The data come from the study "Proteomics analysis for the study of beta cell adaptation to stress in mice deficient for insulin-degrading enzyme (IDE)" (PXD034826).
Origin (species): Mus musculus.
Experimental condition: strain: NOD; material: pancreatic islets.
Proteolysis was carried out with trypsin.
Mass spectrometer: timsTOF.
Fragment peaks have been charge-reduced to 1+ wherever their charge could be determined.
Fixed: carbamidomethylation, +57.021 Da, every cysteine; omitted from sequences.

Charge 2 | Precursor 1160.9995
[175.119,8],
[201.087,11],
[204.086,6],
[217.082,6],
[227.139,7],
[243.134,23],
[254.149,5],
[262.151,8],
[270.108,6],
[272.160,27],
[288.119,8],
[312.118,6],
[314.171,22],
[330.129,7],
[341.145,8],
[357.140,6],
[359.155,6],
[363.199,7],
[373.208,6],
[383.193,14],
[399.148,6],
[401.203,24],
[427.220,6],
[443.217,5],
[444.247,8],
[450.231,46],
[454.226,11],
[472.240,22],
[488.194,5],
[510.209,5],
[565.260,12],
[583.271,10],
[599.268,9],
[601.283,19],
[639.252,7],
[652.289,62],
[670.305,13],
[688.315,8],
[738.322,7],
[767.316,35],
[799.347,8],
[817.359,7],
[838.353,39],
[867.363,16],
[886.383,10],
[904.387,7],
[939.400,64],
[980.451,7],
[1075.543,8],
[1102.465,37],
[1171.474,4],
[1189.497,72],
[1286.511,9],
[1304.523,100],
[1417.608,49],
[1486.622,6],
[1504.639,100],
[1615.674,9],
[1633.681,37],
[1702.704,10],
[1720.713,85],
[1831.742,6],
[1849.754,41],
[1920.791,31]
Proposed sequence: SALEAESESLDSYTADSDSTSR
Estimated confidence: 0.99
Not ruled out: none
Modifications: none
Monoisotopic mass: 2319.9826 Da
Error: +0.8 ppm
Share of listed intensity explained: 91%
Bond coverage: 19 of 21
Precursor neutral mass: 2319.984 Da
Order taken from the database: S1-L3
Peak labels:
y1: 175.119
int(EA): 201.087
int(ES): 217.082
int(LE): 243.134
b3-H2O: 254.149
y2: 262.151
int(AES-H2O): 270.108
b3: 272.160
int(AES): 288.119
int(EAE-H2O): 312.118
int(ALE): 314.171
int(EAE): 330.129
y3: 363.199
a4: 373.208
b4-H2O: 383.193
b4: 401.203
int(LEAE): 443.217
a5: 444.247
y4: 450.231
b5-H2O: 454.226
b5: 472.240
y5: 565.260
b6-H2O: 583.271
b6: 601.283
y6: 652.289
b7-H2O: 670.305
b7: 688.315
y7: 767.316
b8-H2O: 799.347
b8: 817.359
y8: 838.353
b9-H2O: 886.383
b9: 904.387
y9: 939.400
y10: 1102.465
y11: 1189.497
y12-H2O: 1286.511
y12: 1304.523
y13: 1417.608
y14-H2O: 1486.622
y14: 1504.639
y15-H2O: 1615.674
y15: 1633.681
y16-H2O: 1702.704
y16: 1720.713
y17-H2O: 1831.742
y17: 1849.754
y18: 1920.791